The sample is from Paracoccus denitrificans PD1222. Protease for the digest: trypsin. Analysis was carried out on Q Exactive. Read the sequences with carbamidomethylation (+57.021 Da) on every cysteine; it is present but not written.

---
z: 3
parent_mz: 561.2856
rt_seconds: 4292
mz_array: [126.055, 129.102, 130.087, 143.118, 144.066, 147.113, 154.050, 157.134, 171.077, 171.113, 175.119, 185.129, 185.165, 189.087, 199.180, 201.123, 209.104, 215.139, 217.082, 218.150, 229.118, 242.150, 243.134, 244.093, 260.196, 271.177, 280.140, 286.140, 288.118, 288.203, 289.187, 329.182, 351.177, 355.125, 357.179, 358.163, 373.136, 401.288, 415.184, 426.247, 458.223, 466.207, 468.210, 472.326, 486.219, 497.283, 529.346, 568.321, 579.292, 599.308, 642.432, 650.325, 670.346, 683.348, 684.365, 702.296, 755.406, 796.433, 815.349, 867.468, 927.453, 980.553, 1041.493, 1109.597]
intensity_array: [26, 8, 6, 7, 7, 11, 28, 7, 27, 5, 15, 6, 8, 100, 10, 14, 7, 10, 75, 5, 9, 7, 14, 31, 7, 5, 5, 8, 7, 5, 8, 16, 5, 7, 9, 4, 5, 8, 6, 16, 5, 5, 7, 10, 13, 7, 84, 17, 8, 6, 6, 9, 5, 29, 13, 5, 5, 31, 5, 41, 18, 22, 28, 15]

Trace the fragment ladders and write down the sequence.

Neutral mass 1680.835 Da (precursor m/z 561.2856, 3+).

Take water plus a proton (19.018) as the start and read the y series from the C-terminus:
y1 147.113: +128.095 = K
y2 218.150: +71.037 = A
y3 289.187: +71.037 = A
y4 426.247: +137.060 = H
y5 497.283: +71.036 = A
y6 568.321: +71.038 = A
y7 683.348: +115.027 = D
y8 796.433: +113.085 = L/I
y9 867.468: +71.035 = A
y10 980.553: +113.085 = L/I
y11 1109.597: +129.044 = E
From the last y ion to the whole peptide (MH+): 572.25 = a gap, not read here

b series from the N-terminal end, starting value H+ (1.007):
b2 217.082: +216.075 = a mass that would fit D + T, or E + S
b3 288.118: +71.036 = A
b? 702.296: +414.178 = a gap, not read here

Across the two ladders, b 288.118 to the complement of y 1109.597: 285.13 = a mass that would fit E + R, or V + W

Sequence with mass gaps: <216.075>A<285.13>ELALDAAHAAK. Any L could be I.

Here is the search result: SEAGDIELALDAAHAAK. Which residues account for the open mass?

216.075: SE, 216.075 by calculation
285.13: GDI, 285.132 by calculation
Peptide mass: 1680.832 Da (calculated).

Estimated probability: 0.99
Peak labels: y(1) +K 147.113 | y(2) +A 218.150 | y(3) +A 289.187 | y(4) +H 426.247 | y(5) +A 497.283 | y(6) +A 568.321 | y(7) +D 683.348 | y(8) +L 796.433 | y(9) +A 867.468 | y(10) +L 980.553 | y(11) +E 1109.597 | b(2) +SE 217.082 | b(3) +A 288.118 | b(7) 702.296 | y(1)-H2O 129.102 | y(1)-NH3 130.087 | y(2)-NH3 201.123 | y(3)-H2O 271.177 | a(2) 189.087 | int. LA-CO 157.134 | int. LA 185.129 | int. AH 209.104 | int. IE-CO 215.139 | int. DI 229.118 | int. IE 243.134 | int. AGD 244.093 | int. AAH 280.140 | int. GDI 286.140 | int. AAHA 351.177 | int. AGDI 357.179 | int. DIE 358.163 | int. EAGD 373.136 | int. GDIE 415.184